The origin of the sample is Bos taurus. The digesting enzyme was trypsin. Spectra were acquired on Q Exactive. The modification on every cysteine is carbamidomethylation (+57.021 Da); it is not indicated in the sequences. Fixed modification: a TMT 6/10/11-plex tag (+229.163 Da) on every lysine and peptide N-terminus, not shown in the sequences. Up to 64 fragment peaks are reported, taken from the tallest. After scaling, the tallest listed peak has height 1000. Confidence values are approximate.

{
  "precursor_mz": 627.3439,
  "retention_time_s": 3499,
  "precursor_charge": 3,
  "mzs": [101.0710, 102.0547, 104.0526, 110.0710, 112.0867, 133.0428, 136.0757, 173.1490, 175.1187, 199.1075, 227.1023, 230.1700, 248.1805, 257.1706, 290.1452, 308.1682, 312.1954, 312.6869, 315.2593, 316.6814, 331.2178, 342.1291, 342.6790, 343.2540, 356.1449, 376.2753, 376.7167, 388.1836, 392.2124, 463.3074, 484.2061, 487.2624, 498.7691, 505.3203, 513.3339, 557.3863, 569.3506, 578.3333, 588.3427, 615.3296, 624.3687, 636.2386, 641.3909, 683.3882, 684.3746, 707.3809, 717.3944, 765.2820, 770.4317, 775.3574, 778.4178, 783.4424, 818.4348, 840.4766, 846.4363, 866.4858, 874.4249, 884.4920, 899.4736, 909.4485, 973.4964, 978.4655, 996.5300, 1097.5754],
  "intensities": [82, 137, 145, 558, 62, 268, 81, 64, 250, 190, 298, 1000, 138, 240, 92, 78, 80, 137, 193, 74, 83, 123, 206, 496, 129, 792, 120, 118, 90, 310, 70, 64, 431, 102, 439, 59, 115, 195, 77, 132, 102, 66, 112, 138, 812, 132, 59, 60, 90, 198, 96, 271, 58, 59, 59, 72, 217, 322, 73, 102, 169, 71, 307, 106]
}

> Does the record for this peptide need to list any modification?
Yes; deamidation on N4.

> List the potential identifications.
LPEN[+0.9840]VTPEEQHK (confidence 0.98)

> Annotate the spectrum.
Q immonium (101.0710), E immonium (102.0547), H immonium (110.0710), int. TP (199.1075), int. PE (227.1023), whole tag (230.1700), y2++ (257.1706), y3-NH3++ (312.6869), a1+ (315.2593), int. PEN[+0.9840] (342.1291), b1+ (343.2540), int. PEE (356.1449), y1+ (376.2753), y4-H2O++ (376.7167), int. PEEQ (484.2061), y6++ (498.7691), y2+ (513.3339), b3+ (569.3506), y3-NH3+ (624.3687), y3+ (641.3909), b4+ (684.3746), y4+ (770.4317), b5+ (783.4424), b6-H2O+ (866.4858), b6+ (884.4920), y5+ (899.4736), y6+ (996.5300), y7+ (1097.5754)

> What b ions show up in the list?
b1, b3, b4, b5 and b6.

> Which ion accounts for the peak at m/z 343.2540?
What appears at m/z 343.2540 is b1+, namely the first residue (L), charge 1+.